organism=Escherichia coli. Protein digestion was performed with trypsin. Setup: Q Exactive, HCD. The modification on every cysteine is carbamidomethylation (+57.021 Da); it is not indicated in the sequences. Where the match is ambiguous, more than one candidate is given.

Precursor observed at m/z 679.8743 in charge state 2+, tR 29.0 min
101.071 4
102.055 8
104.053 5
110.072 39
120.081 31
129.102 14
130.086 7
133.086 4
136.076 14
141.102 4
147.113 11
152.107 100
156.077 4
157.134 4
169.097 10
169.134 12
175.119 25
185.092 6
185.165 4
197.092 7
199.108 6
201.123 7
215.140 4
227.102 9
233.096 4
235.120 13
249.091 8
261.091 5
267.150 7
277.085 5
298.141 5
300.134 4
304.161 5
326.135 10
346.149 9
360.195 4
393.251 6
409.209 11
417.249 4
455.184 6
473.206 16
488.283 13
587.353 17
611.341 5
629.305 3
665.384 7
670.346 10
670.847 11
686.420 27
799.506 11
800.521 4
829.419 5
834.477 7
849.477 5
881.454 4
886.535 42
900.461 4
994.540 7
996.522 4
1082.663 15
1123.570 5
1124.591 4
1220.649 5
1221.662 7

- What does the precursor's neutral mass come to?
  1357.734 Da = 2 × (m/z − 1.00728).

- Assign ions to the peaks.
  102.055 = E immonium; 104.053 = M immonium; 175.119 = y1; 249.091 = a2; 277.085 = b2; 304.161 = y2; 409.209 = b3-CH4SO; 417.249 = y3; 473.206 = b3; 488.283 = y4; 587.353 = y5; 686.420 = y6; 799.506 = y7; 886.535 = y8; 1082.663 = y9

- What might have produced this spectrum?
  1) M[Oxidation]EK[Crotonyl]SIVVAIER (99%)